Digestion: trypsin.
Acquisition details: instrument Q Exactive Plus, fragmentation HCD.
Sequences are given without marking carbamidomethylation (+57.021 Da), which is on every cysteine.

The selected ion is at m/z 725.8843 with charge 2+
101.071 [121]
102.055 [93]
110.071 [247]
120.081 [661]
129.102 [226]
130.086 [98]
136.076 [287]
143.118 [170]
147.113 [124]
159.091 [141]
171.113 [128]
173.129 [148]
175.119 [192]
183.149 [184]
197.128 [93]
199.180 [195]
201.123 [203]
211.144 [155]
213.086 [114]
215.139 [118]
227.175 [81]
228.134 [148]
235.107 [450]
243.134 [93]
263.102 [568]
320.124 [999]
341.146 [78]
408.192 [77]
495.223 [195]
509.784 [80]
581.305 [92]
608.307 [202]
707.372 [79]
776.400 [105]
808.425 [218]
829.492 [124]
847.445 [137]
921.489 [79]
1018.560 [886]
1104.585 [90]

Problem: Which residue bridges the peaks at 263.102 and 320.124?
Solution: The interval measures 57.022 and matches glycine (G), residue mass 57.021.

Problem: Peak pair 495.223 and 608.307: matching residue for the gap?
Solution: The spacing of 113.084 matches leucine or isoleucine (L/I), whose residue mass is 113.084.

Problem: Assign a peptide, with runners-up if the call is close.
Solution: DFGLPLTVLSCTK (99%)

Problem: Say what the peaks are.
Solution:
120.081,imm F
129.102,y1-H2O
130.086,y1-NH3
143.118,int. GL-CO
147.113,y1
171.113,int. GL
173.129,int. TV-CO
183.149,int. LP-CO
197.128,int. LT-H2O
201.123,int. TV
211.144,int. LP
215.139,int. LT
235.107,a2
263.102,b2
320.124,b3
408.192,y3
495.223,y4
509.784,y9(2+)
608.307,y5
707.372,y6
808.425,y7
1018.560,y9

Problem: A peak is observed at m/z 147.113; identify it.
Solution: At m/z 147.113: y1, corresponding to the last residue (K), charge 1+.

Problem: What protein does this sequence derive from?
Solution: Cytosolic carboxypeptidase 1 (Agtpbp1, Q641K1), residues 548 to 560.

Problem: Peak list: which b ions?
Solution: b2 and b3.